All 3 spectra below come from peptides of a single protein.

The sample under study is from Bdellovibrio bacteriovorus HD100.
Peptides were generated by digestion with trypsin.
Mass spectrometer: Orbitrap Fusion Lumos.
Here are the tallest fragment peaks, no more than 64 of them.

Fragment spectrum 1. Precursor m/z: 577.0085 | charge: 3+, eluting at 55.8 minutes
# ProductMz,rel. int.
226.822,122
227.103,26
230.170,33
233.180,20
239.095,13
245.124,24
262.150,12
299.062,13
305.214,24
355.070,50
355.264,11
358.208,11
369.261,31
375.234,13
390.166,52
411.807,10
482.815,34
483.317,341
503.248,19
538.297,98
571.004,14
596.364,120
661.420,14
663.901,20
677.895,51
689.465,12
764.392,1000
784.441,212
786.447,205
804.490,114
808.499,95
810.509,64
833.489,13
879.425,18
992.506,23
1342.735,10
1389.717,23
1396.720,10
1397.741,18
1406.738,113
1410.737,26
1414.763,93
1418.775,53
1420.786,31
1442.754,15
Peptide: [+304.2071]-K[+304.2071]IDPEYLSR
Estimated probability: 99%
Peaks accounted for: [(227.103, "int PE"), (245.124, "y2-NH3"), (262.150, "y2"), (305.214, "whole tag"), (358.208, "y3-NH3"), (369.261, "b1++"), (375.234, "y3"), (390.166, "int PEY"), (483.317, "b3++"), (503.248, "int PEYL"), (538.297, "y4"), (571.004, "p-H2O+++"), (596.364, "b5++"), (677.895, "b6++"), (764.392, "y6"), (879.425, "y7"), (992.506, "y8")]

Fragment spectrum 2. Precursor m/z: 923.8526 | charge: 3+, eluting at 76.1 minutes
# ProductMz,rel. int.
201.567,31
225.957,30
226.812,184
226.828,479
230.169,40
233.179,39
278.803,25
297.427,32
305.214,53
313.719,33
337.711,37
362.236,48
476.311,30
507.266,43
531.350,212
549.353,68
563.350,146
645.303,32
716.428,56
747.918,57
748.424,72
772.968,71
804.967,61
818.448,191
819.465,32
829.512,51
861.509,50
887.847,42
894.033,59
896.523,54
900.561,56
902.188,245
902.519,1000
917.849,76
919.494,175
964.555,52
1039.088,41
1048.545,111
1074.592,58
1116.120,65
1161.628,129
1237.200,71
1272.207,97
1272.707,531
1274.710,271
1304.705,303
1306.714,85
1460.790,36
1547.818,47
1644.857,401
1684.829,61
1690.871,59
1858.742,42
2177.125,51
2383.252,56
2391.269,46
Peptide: [+304.2071]-GLM[+15.9949]AK[+304.2071]PSGEIIETPITANFR
Estimated probability: 99%
Peaks accounted for: [(305.214, "whole tag"), (362.236, "b1"), (507.266, "y4"), (563.350, "b5++"), (748.424, "b9++"), (804.967, "b10++"), (818.448, "y7"), (861.509, "b11++"), (902.519, "p-CH4SO+++"), (917.849, "p-H2O+++"), (919.494, "y8"), (1039.088, "y16++"), (1048.545, "y9"), (1074.592, "y17++"), (1161.628, "y10"), (1274.710, "y11"), (1460.790, "y13"), (1547.818, "y14"), (1644.857, "y15"), (2391.269, "y19-NH3")]

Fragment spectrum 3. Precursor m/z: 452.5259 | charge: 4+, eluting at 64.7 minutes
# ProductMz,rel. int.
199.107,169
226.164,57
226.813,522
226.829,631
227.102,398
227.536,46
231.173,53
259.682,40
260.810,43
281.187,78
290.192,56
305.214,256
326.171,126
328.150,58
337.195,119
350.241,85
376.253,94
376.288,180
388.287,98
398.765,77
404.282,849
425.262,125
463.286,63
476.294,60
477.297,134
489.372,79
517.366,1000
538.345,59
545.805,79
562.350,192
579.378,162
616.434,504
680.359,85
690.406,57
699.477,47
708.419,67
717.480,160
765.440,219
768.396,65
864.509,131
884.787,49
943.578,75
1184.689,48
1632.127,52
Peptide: [+304.2071]-VIVTPEVGEQK[+304.2071]
Estimated probability: 99%
Peaks accounted for: [(199.107, "int TP"), (226.164, "y1++"), (227.102, "int PE"), (290.192, "y2++"), (305.214, "whole tag"), (326.171, "int PEV"), (328.150, "int TPE"), (376.288, "a1"), (404.282, "b1"), (489.372, "a2"), (517.366, "b2"), (545.805, "y7++"), (562.350, "y2-NH3"), (579.378, "y2"), (616.434, "b3"), (690.406, "y3-H2O"), (699.477, "b4-H2O"), (708.419, "y3"), (717.480, "b4"), (765.440, "y4"), (864.509, "y5"), (943.578, "b6")]

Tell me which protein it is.
DNA-directed RNA polymerase subunit beta' (rpoC, Q6MJ10).

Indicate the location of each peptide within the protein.
KIDPEYLSR (191-199), GLMAKPSGEIIETPITANFR (731-750), VIVTPEVGEQK (1156-1166).

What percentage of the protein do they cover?
Of 1375 residues, they cover 40 (3%).